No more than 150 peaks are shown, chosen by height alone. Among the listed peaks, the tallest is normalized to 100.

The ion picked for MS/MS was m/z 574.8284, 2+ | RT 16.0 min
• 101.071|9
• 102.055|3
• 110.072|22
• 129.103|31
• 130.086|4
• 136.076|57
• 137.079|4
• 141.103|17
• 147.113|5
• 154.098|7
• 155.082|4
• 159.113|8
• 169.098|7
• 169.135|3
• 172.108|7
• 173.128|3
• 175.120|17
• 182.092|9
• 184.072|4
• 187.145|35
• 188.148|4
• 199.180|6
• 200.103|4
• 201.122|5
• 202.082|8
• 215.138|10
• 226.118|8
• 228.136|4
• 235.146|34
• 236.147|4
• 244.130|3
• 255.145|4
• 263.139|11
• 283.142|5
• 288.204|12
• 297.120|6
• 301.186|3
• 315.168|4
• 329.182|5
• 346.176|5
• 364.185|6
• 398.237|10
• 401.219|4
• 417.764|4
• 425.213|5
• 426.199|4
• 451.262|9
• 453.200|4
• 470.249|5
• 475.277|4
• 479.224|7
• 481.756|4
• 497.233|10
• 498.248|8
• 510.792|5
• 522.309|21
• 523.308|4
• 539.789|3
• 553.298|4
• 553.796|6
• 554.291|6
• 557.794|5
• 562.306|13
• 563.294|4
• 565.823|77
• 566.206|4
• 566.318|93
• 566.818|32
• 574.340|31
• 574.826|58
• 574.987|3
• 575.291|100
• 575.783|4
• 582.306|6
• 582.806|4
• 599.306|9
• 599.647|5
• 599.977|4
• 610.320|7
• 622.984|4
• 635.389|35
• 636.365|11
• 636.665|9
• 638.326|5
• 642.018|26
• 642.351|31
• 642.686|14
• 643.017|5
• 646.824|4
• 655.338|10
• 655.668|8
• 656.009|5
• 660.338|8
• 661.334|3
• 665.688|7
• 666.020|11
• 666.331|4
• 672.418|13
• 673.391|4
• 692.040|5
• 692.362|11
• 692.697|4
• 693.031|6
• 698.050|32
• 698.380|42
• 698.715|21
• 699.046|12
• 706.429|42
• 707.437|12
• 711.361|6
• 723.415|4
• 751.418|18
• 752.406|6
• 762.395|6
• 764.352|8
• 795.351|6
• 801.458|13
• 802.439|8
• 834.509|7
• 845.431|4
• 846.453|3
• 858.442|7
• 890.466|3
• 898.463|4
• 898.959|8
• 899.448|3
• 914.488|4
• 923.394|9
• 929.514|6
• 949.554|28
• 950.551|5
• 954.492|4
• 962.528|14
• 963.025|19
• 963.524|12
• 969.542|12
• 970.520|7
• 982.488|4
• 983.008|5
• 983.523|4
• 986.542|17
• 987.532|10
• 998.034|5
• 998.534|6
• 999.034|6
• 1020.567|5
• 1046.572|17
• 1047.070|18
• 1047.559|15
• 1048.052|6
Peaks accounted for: y1 +R at 175.120 | y2 +L at 288.204 | y3 +Y at 451.262 | y4 +A at 522.309 | y5 +L at 635.389 | y6 +A at 706.429 | y7 +K at 834.509 | y7 2+ at 417.764 | y8 +D at 949.554 | y8 2+ at 475.277 | y9 +A at 1020.567 | y9 2+ at 510.792 | b2 +QA at 200.103 | b7 at 698.380 | b2-H2O at 182.092 | b3-H2O at 297.120 | b4-H2O at 425.213 | b4-NH3 at 426.199 | b5-NH3 at 497.233 | b6-NH3 at 610.320 | a1 at 101.071 | a2 at 172.108 | prec-H2O 2+ at 565.823 | prec-NH3 2+ at 566.318 | prec 2+ at 574.826 | int ADK at 315.168 | imm. Y at 136.076 | imm. Y iso1 at 137.079 | y4 iso1 at 523.308 | prec-NH3 2+ iso1 at 566.818 | y6 iso1 at 707.437 | y8 iso1 at 950.551
Possible peptides:
1. QADKALAYLR - 99%
Chemical formula: C51H85N15O15
Monoisotopic mass: 1147.6350 Da
Mass error: +6.3 ppm
Intensity explained: 36%
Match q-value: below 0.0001
Source protein: Signal transduction histidine kinase, sporulation regulator SpoOB (DEACI_0043, A0A8S0WV81)
Residues: 45-54
Organism: Acididesulfobacillus acetoxydans
Precursor neutral mass: 1147.642 Da
Likely also present: YVTLNSVPAPHRLPAEHGQEGAQLRK [z=5] - y1 at 147.113 | b2 at 263.139 | b3 at 364.185 | y6 at 672.418 | y7 at 801.458 | y8 at 929.514 | y9 at 986.542

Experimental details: Biological source: Acididesulfobacillus acetoxydans. The sample: strain: DSM 29876; material: cells; medium: anoxic basal medium with glycerol and yeast extract; time: mid-exponential phase; treatment: nitrate as electron acceptor (20 mM nitrate). The enzyme used for digestion was trypsin. MS2 spectra: HCD, acquired on Orbitrap Exploris 480.